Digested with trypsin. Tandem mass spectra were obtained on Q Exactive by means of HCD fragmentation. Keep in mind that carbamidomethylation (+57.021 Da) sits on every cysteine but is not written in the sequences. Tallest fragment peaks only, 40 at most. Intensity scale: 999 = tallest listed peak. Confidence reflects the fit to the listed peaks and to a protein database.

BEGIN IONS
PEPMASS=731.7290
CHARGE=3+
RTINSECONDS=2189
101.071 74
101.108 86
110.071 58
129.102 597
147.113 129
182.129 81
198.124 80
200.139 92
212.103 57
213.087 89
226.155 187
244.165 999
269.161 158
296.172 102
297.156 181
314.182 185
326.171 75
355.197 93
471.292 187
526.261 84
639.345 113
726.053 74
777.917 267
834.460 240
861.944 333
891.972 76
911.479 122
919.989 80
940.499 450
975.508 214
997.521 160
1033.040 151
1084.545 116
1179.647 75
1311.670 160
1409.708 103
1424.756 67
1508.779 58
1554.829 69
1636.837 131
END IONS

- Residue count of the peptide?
  The peptide is 19 residues long.

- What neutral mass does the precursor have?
  2192.165 Da [(m/z − 1.00728) × 3].

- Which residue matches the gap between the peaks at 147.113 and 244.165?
  A difference of 97.052 is observed; it matches proline (P), residue mass 97.053.

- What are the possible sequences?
  1) KANPDLPILIRECSDVQPK (0.99)

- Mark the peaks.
  y1 (147.113) | y2 (244.165) | y4 (471.292) | y13 (1554.829) | y13++ (777.917) | y14++ (834.460) | y15++ (891.972) | y16++ (940.499) | y17++ (997.521) | y18++ (1033.040) | b2 (200.139) | b3 (314.182) | b5 (526.261) | b6 (639.345) | b15++ (861.944) | b16++ (911.479) | b17++ (975.508) | y1-H2O (129.102) | y2-H2O (226.155) | y3-NH3 (355.197) | b2-H2O (182.129) | b3-H2O (296.172) | b3-NH3 (297.156) | a1 (101.108) | precursor-NH3+++ (726.053) | internal NP (212.103) | internal PD (213.087) | internal PDL (326.171) | imm. Q (101.071)

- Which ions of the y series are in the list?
  y1, y2, y4, y13, y14, y15, y16, y17 and y18.

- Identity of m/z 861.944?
  That peak, m/z 861.944, is b15++: the first 15 residues (KANPDLPILIRECSD), charge 2+.

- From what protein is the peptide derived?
  NADH dehydrogenase [ubiquinone] 1 alpha subcomplex subunit 2 (NDUFA2, O43678), residues 46 to 64.

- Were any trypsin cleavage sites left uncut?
  2 left uncut: after K1 and R11.